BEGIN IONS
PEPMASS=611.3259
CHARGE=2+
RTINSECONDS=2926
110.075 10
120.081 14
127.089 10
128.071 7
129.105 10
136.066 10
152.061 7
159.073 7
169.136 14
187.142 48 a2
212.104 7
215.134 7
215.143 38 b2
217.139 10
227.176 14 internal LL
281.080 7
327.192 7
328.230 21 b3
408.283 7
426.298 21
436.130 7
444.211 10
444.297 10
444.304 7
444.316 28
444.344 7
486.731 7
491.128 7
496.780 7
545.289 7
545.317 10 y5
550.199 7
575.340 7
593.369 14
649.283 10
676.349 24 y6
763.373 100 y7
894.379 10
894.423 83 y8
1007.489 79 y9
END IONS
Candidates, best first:
1. TLLMSMGEALR | 99%
Formula: C51H92N14O16S2; Theoretical neutral mass: 1220.6257 Da; Error: +9.4 ppm; Cleavages seen: 5 of 10; Order not shown by the fragments: T1-L2, G7-R11

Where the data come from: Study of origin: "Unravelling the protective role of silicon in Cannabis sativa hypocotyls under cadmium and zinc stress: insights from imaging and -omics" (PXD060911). The biological material was derived from Cannabis sativa. Sample conditions: material: hypocotyl; treatment: control. Proteins were proteolysed with trypsin. These are CID spectra acquired on TripleTOF 6600.